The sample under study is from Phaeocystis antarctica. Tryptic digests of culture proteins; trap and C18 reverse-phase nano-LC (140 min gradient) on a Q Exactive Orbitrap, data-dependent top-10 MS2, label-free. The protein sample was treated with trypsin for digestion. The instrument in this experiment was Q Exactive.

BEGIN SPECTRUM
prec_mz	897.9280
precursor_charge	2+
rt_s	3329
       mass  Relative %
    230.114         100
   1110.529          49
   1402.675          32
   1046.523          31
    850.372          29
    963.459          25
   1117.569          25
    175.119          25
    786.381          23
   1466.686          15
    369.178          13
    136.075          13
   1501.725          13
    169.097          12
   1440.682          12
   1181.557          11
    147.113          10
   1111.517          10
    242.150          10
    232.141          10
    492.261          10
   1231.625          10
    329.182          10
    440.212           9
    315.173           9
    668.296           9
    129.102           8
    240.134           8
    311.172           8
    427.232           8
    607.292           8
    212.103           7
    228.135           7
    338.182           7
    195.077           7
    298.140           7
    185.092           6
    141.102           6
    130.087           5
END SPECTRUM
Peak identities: 175.119 -> y1+ +R, 232.141 -> y2+ +G, 492.261 -> y4+ +LM[+15.9949], 607.292 -> y5+ +D, 850.372 -> y7+ +NE, 963.459 -> y8+ +L, 1110.529 -> y9+ +F, 1181.557 -> y10+ +A, 1466.686 -> y13+ +GNN, 230.114 -> b2+ +TQ, 329.182 -> b3+ +V, 786.381 -> y7-CH4SO+, 1046.523 -> y9-CH4SO+, 1117.569 -> y10-CH4SO+, 1402.675 -> y13-CH4SO+, 212.103 -> b2-H2O+, 311.172 -> b3-H2O+, 369.178 -> b4-NH3+, 668.296 -> b7-NH3+, 228.135 -> int QV
Matches:
#1 TQVGNNAFLNEDLM[+15.9949]GR: 0.99
Modifications: oxidation on M14
Chemical formula: C74H119N23O27S
Precursor error: +2.7 ppm
Backbone bonds with an ion: 10 of 15
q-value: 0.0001
Protein match: Zeta-carotene desaturase, chloroplastic/chromoplastic (PANT1444_LOCUS20762, A0A7S0I513)
Residues: 61-76
Species: Phaeocystis antarctica
Neutral mass: 1793.841 Da
Order not fixed by the main ion series: T1-Q2, G4-N6, N10-E11, L13-M14